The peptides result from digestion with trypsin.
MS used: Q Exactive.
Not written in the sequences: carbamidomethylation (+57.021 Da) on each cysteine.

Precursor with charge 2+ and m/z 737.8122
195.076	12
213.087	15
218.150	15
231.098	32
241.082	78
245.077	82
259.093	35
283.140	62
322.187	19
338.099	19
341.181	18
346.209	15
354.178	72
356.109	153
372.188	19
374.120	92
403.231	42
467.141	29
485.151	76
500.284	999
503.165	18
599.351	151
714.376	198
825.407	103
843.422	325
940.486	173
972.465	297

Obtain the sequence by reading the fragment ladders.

Converting the precursor at m/z 737.8122 (2+) to neutral mass gives 1473.610 Da.

The y series is read from the C-terminus and starts from water plus a proton (19.018):
y2 218.150: +199.132 = a mass that would fit A + K
y3 346.209: +128.059 = Q
y4 403.231: +57.022 = G
y5 500.284: +97.053 = P
y6 599.351: +99.067 = V
y7 714.376: +115.025 = D
y8 843.422: +129.046 = E
y9 972.465: +129.043 = E
Delta mass, final y ion to intact peptide (MH+): 502.15 = a stretch that the mass alone does not identify

Starting from a proton (1.007), the b series reads from the N-terminus:
b2 259.093: +258.086 = tentatively E + E
b3 374.120: +115.027 = D
b4 503.165: +129.045 = E

These steps get as far as <258.086>DEEEDVPGQ<199.132>, leaving the gaps open.

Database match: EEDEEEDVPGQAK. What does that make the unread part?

- EE: calculated 258.085, observed 258.086
- AK: calculated 199.132, observed 199.132
Total: 1473.611 Da calculated, 1473.610 Da from the precursor.

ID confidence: confident, 99%
Ion assignments: 218.150 = y2; 231.098 = a2; 241.082 = b2-H2O; 245.077 = int(ED); 259.093 = b2; 283.140 = int(PGQ); 346.209 = y3; 354.178 = int(PGQA); 356.109 = b3-H2O; 374.120 = b3; 403.231 = y4; 485.151 = b4-H2O; 500.284 = y5; 503.165 = b4; 599.351 = y6; 714.376 = y7; 825.407 = y8-H2O; 843.422 = y8; 972.465 = y9